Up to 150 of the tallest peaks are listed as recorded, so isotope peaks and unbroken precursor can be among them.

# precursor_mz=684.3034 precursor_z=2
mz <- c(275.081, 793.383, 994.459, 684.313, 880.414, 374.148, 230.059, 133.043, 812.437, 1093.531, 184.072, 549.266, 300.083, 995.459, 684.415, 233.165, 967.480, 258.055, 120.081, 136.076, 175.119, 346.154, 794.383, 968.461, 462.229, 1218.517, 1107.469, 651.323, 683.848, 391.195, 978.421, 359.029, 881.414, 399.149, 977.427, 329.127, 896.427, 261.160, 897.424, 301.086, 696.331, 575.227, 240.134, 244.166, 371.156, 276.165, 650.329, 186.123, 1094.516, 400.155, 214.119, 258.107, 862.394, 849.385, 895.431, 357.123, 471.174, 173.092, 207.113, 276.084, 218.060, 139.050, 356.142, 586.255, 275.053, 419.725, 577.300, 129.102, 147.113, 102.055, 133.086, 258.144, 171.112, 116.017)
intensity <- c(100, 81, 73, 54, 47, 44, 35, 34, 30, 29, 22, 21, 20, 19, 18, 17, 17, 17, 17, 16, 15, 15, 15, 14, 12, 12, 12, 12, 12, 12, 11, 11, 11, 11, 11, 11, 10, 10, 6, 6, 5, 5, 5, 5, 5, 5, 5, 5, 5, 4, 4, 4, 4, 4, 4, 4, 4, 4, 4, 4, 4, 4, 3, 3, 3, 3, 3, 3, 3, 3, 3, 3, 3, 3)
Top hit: C(+57.02)NVNSPFSATRD
Estimated confidence: firm, 99%
Alternative assignments: n/a
Modified residues: carbamidomethylation on C1
Molecular formula: C55H86N18O21S
Monoisotopic mass: 1366.5936 Da
Mass error: -1.0 ppm
Stretches of unproven order: C1-N2, T10-D12
Ions assigned: y3 = 391.195, y4 = 462.229, y5 = 549.266, y6 = 696.331, y7 = 793.383, y8 = 880.414, y9 = 994.459, y10 = 1093.531, b2 = 275.081, b3 = 374.148, b5 = 575.227, b9 = 977.427, y8-H2O = 862.394, b2-NH3 = 258.055, b3-H2O = 356.142, b3-NH3 = 357.123, b4-NH3 = 471.174, a1 = 133.043, a3 = 346.154, int(AT) = 173.092, int(NV-CO) = 186.123, int(NV) = 214.119, immonium F = 120.081, b2 isotope = 276.084, y7 isotope = 794.383, y8 isotope = 881.414, y9 isotope = 995.459

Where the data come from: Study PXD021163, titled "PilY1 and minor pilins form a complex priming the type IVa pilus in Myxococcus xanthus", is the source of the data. Sample species: Myxococcus xanthus DK 1622. Sample conditions: strain: DK1622 derivative. Cleavage enzyme: trypsin. Instrument of acquisition: Q Exactive.